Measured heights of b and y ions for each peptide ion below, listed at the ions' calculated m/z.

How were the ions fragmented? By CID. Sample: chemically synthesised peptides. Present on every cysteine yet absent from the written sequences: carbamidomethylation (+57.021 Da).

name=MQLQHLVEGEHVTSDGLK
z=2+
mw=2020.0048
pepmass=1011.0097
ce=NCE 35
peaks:
317.218 ... 17 [y3]
373.190 ... 5 [b3]
432.245 ... 4 [y4]
493.251 ... 1 [y9++]
501.249 ... 6 [b4]
519.277 ... 13 [y5]
620.325 ... 46 [y6]
638.308 ... 24 [b5]
651.817 ... 5 [b11++]
692.359 ... 2 [y13++]
701.351 ... 8 [b12++]
719.393 ... 21 [y7]
751.392 ... 70 [b6]
760.889 ... 26 [y14++]
795.391 ... 1 [b14++]
824.918 ... 10 [y15++]
850.460 ... 64 [b7]
852.904 ... 33 [b15++]
856.452 ... 46 [y8]
881.415 ... 86 [b16++]
937.957 ... 85 [b17++]
945.489 ... 4 [y17++]
979.503 ... 71 [b8]
985.495 ... 10 [y9]
1036.524 ... 9 [b9]
1042.516 ... 89 [y10]
1165.567 ... 36 [b10]
1171.559 ... 92 [y11]
1270.627 ... 100 [y12]
1302.626 ... 24 [b11]
1383.711 ... 58 [y13]
1401.694 ... 42 [b12]
1502.742 ... 15 [b13]
1520.770 ... 52 [y14]
1589.774 ... 2 [b14]
1648.829 ... 4 [y15]
1704.801 ... 57 [b15]
1761.823 ... 5 [b16]
//

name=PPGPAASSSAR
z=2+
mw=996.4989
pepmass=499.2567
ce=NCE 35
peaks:
175.119 ... 3 [y1]
195.113 ... 2 [b2]
252.134 ... 4 [b3]
333.188 ... 2 [y3]
373.693 ... 31 [y8++]
402.204 ... 7 [y9++]
420.220 ... 6 [y4]
450.730 ... 100 [y10++]
491.261 ... 8 [b6]
507.252 ... 15 [y5]
578.289 ... 17 [y6]
649.326 ... 8 [y7]
746.379 ... 13 [y8]
803.401 ... 24 [y9]
823.394 ... 4 [b10]
900.453 ... 14 [y10]
//

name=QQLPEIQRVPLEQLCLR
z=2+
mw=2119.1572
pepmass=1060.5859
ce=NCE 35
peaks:
370.208 ... 3 [b3]
448.234 ... 4 [y3]
514.781 ... 1 [y8++]
561.318 ... 4 [y4]
564.316 ... 2 [y9++]
595.338 ... 2 [b10++]
596.304 ... 3 [b5]
642.366 ... 3 [y10++]
689.376 ... 73 [y5]
706.396 ... 10 [y11++]
709.388 ... 2 [b6]
716.401 ... 2 [b12++]
762.938 ... 72 [y12++]
780.431 ... 2 [b13++]
818.419 ... 9 [y6]
827.459 ... 1 [y13++]
836.973 ... 6 [b14++]
837.446 ... 3 [b7]
875.985 ... 48 [y14++]
916.988 ... 16 [b15++]
931.503 ... 6 [y7]
932.527 ... 16 [y15++]
973.530 ... 6 [b16++]
993.548 ... 12 [b8]
996.557 ... 26 [y16++]
1028.556 ... 100 [y8]
1092.616 ... 12 [b9]
1127.624 ... 31 [y9]
1283.725 ... 2 [y10]
1302.753 ... 6 [b11]
1411.784 ... 3 [y11]
1431.795 ... 38 [b12]
1524.868 ... 4 [y12]
1559.854 ... 5 [b13]
1672.938 ... 3 [b14]
1832.969 ... 1 [b15]
1946.053 ... 8 [b16]
//

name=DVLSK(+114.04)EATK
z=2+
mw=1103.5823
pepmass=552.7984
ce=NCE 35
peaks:
215.103 ... 21 [b2]
224.624 ... 2 [y4++]
248.160 ... 7 [y2]
319.198 ... 7 [y3]
328.187 ... 12 [b3]
329.182 ... 2 [b5++]
389.209 ... 12 [y6++]
415.219 ... 6 [b4]
429.222 ... 3 [b7++]
445.751 ... 100 [y7++]
448.240 ... 12 [y4]
479.746 ... 7 [b8++]
495.285 ... 36 [y8++]
657.357 ... 6 [b5]
690.378 ... 18 [y5]
777.410 ... 55 [y6]
786.399 ... 4 [b6]
857.436 ... 5 [b7]
890.494 ... 33 [y7]
958.484 ... 13 [b8]
//

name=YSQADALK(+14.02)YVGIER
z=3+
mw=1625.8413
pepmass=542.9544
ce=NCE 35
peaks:
251.103 ... 9 [b2]
287.171 ... 1 [y5++]
304.162 ... 1 [y2]
368.703 ... 2 [y6++]
379.161 ... 2 [b3]
417.246 ... 2 [y3]
439.758 ... 4 [y7++]
446.232 ... 5 [b8++]
450.198 ... 4 [b4]
474.267 ... 25 [y4]
496.300 ... 7 [y8++]
527.764 ... 15 [b9++]
531.819 ... 32 [y9++]
565.225 ... 3 [b5]
573.336 ... 4 [y5]
577.298 ... 7 [b10++]
589.332 ... 16 [y10++]
624.851 ... 37 [y11++]
662.351 ... 2 [b12++]
688.880 ... 100 [y12++]
726.872 ... 2 [b13++]
732.396 ... 51 [y13++]
736.399 ... 5 [y6]
749.346 ... 21 [b7]
891.457 ... 1 [b8]
1054.520 ... 2 [b9]
//

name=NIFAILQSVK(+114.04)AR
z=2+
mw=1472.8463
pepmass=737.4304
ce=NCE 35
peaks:
228.134 ... 5 [b2]
246.156 ... 22 [y2]
375.203 ... 28 [b3]
401.730 ... 3 [y6++]
446.240 ... 50 [b4]
458.272 ... 2 [y7++]
488.294 ... 75 [y3]
514.814 ... 13 [y8++]
550.333 ... 4 [y9++]
559.324 ... 49 [b5]
587.362 ... 50 [y4]
614.856 ... 14 [b10++]
623.867 ... 81 [y10++]
650.375 ... 4 [b11++]
672.408 ... 55 [b6]
674.394 ... 96 [y5]
680.409 ... 33 [y11++]
800.466 ... 17 [b7]
802.453 ... 94 [y6]
887.499 ... 20 [b8]
915.537 ... 100 [y7]
986.567 ... 10 [b9]
1028.621 ... 42 [y8]
1099.658 ... 23 [y9]
1228.705 ... 17 [b10]
1246.727 ... 14 [y10]
1299.742 ... 10 [b11]
//

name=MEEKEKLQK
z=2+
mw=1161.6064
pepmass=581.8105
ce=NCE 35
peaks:
258.679 ... 9 [y4++]
261.090 ... 48 [b2]
275.171 ... 17 [y2]
323.200 ... 17 [y5++]
387.248 ... 9 [y6++]
388.255 ... 43 [y3]
390.133 ... 30 [b3]
444.728 ... 9 [b7++]
451.769 ... 100 [y7++]
508.758 ... 48 [b8++]
516.350 ... 74 [y4]
518.228 ... 39 [b4]
645.393 ... 65 [y5]
647.271 ... 39 [b5]
773.488 ... 52 [y6]
775.365 ... 26 [b6]
888.450 ... 26 [b7]
902.531 ... 70 [y7]
1016.508 ... 52 [b8]
1031.573 ... 13 [y8]
//

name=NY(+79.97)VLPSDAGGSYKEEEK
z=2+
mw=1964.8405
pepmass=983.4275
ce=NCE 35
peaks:
358.080 ... 8 [b2]
457.148 ... 37 [b3]
485.230 ... 2 [y8++]
513.741 ... 3 [y9++]
534.241 ... 5 [y4]
549.259 ... 3 [y10++]
570.232 ... 35 [b4]
606.773 ... 2 [y11++]
662.336 ... 5 [y5]
667.285 ... 2 [b5]
698.815 ... 5 [y13++]
755.357 ... 7 [y14++]
781.332 ... 6 [b14++]
804.891 ... 15 [y15++]
825.399 ... 17 [y6]
845.853 ... 5 [b15++]
869.344 ... 6 [b7]
910.375 ... 7 [b16++]
912.431 ... 2 [y7]
926.406 ... 5 [y16++]
940.381 ... 25 [b8]
969.452 ... 3 [y8]
1026.474 ... 14 [y9]
1054.424 ... 2 [b10]
1097.511 ... 20 [y10]
1141.456 ... 2 [b11]
1212.538 ... 4 [y11]
1299.570 ... 5 [y12]
1304.520 ... 2 [b12]
1396.623 ... 100 [y13]
1509.707 ... 17 [y14]
1561.657 ... 3 [b14]
1608.775 ... 4 [y15]
1690.700 ... 10 [b15]
1819.742 ... 4 [b16]
//

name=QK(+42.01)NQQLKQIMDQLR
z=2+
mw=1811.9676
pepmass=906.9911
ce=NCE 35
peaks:
288.203 ... 4 [y2]
299.171 ... 2 [b2]
413.214 ... 6 [b3]
416.262 ... 100 [y3]
516.287 ... 2 [y8++]
531.289 ... 31 [y4]
541.273 ... 7 [b4]
572.829 ... 2 [y9++]
576.330 ... 1 [b9++]
636.858 ... 3 [y10++]
641.850 ... 1 [b10++]
662.329 ... 49 [y5]
669.331 ... 7 [b5]
699.364 ... 4 [b11++]
700.888 ... 4 [y11++]
757.909 ... 22 [y12++]
763.393 ... 1 [b12++]
775.413 ... 61 [y6]
782.416 ... 12 [b6]
819.935 ... 3 [b13++]
842.962 ... 15 [y13++]
903.472 ... 3 [y7]
910.510 ... 2 [b7]
1031.567 ... 59 [y8]
1038.569 ... 6 [b8]
1144.651 ... 39 [y9]
1151.653 ... 10 [b9]
1272.709 ... 19 [y10]
1282.694 ... 9 [b10]
1397.721 ... 41 [b11]
1400.768 ... 11 [y11]
1514.811 ... 18 [y12]
1525.779 ... 3 [b12]
1638.863 ... 6 [b13]
//